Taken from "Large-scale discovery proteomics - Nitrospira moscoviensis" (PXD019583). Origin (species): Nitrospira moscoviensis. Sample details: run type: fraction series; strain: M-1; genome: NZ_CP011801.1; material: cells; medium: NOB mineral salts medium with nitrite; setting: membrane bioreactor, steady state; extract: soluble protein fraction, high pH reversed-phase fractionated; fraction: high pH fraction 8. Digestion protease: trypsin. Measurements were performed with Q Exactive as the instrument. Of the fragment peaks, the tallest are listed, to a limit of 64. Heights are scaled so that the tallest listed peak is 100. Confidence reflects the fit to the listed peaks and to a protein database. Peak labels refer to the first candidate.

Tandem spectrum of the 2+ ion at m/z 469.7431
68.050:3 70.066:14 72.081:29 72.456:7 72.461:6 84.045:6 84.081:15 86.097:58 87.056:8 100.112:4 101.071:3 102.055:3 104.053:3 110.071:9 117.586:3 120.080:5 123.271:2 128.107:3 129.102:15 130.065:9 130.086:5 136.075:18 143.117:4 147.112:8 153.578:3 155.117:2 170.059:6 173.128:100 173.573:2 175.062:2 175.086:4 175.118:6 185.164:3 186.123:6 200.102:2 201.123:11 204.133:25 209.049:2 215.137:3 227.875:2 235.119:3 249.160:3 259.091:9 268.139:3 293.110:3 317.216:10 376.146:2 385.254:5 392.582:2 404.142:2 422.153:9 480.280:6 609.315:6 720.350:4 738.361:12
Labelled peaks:
* 147.112 = y1
* 204.133 = y2
* 317.216 = y3
* 480.280 = y4
* 738.361 = y6
* 201.123 = b2
* 129.102 = y1-H2O
* 130.086 = y1-NH3
* 186.123 = y2-H2O
* 720.350 = y6-H2O
* 173.128 = a2
* 259.091 = int(EE)
* 293.110 = int(EY)
* 404.142 = int(EEY-H2O)
* 422.153 = int(EEY)
* 84.045 = Imm-E-H2O
* 84.081 = Imm-K-NH3
* 86.097 = Imm-L/I
* 102.055 = Imm-E
* 136.075 = Imm-Y
Candidates:
  SLEEYLGK | confident, 99%
Formula: C42H67N9O15
Precursor error: -4.3 ppm
Bond coverage: 5 of 7
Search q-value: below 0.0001
Observed mass: 937.472 Da
Order taken from the database: S1-L2